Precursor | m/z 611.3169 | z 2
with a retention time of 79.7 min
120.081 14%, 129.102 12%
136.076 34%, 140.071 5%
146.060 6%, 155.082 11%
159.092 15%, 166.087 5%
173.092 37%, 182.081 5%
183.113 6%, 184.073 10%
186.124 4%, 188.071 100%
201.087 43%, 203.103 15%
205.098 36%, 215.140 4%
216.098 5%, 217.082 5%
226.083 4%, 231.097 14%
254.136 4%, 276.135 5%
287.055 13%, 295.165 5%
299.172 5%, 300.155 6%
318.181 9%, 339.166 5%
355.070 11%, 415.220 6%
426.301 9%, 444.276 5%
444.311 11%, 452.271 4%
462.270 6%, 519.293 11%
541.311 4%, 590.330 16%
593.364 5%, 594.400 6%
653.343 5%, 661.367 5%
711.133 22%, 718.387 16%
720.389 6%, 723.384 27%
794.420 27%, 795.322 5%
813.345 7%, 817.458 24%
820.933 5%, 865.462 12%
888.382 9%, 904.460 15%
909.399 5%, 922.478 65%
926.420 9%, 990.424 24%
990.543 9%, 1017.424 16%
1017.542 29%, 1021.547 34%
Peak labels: 205.098 y1+ +W; 318.181 y2+ +L; 723.384 y6+; 794.420 y7+ +A; 865.462 y8+ +A; 922.478 y9+ +G; 1021.547 y10+ +V; 201.087 b2+ +AE; 300.155 b3+ +V; 904.460 b10+; 1017.542 b11+ +L; 339.166 b4-H2O+; 173.092 a2+; 186.124 int. GK; 299.172 int. VGAA; 462.270 int. KGYL; 136.076 imm(Y); 159.092 imm(W)
Rank 1: AEVGAAGKGYLW, very strong
Mods: none
Formula: C57H84N14O16
Calculated mass: 1220.6190 Da
Precursor error: +0.2 ppm
Backbone bonds with an ion: 7 of 11
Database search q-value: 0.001
Protein match: Translation initiation factor eIF2B subunit epsilon (EIF2B5, Q13144)
Protein positions: 486-497
Species: Homo sapiens
Observed mass: 1220.619 Da

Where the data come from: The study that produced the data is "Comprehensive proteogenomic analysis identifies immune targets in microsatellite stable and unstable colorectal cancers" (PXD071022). Sampled organism(s): Homo sapiens. Sample conditions: material: primary tumor tissue (sigmoid colon); clinical group: colon adenocarcinoma; extract: HLA class I peptides (W6/32 immunoprecipitation). Note that the peptides were measured with no protease digestion. Run on Orbitrap Ascend.